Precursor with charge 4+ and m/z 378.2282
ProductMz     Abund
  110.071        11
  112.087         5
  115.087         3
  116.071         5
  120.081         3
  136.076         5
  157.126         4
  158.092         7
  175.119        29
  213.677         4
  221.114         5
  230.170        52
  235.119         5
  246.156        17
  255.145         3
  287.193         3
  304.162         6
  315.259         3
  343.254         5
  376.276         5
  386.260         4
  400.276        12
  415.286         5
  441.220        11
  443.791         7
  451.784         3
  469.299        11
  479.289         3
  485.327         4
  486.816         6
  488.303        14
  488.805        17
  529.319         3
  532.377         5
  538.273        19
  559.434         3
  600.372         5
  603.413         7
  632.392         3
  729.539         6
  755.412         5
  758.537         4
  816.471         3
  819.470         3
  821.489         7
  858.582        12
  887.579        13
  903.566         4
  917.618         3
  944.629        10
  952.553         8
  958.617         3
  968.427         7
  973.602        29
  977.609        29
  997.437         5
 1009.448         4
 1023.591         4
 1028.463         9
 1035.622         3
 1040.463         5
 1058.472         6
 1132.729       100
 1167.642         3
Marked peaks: 175.119 y1, 304.162 y2, 441.220 y3, 221.114 y3^2, 538.273 y4, 952.553 y6, 1023.591 y7, 1167.642 y9, 343.254 b1, 400.276 b2, 486.816 b6^2, 158.092 y1-NH3, 469.299 b3-H2O, 315.259 a1, 110.071 immonium H, 112.087 immonium R-NH3, 230.170 tag ion
Potential peptides:
1) [+229.1629]-IGSAGK[+229.1629]PHER	0.99
Modified residues: a TMT 6/10/11-plex tag on the N-terminus and a TMT 6/10/11-plex tag on K6 | Elemental formula: C60[13C]8H114N18[15N]2O18 | Theoretical neutral mass: 1508.8829 Da | Precursor mass error: +0.5 ppm | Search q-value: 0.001 | Protein match: Probable ATP-dependent RNA helicase DDX23 (DDX23, Q9BUQ8) | Protein positions: 629-638 | Measured neutral mass: 1508.884 Da | Peptide ends: one end was not made by the enzyme | Order taken from the database: G5-K6

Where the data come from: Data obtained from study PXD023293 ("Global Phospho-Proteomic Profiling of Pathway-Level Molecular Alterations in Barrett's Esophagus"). Sample source (organism): Homo sapiens. Recorded for this sample: material: esophageal biopsy; multiplexed: Barrett's esophagus, paired adjacent normal and non-Barrett's control biopsies. Protease: trypsin. MS instrument: Q Exactive HF-X. The peak lists were processed by MaxQuant, which moves fragments of known charge to their 1+ m/z.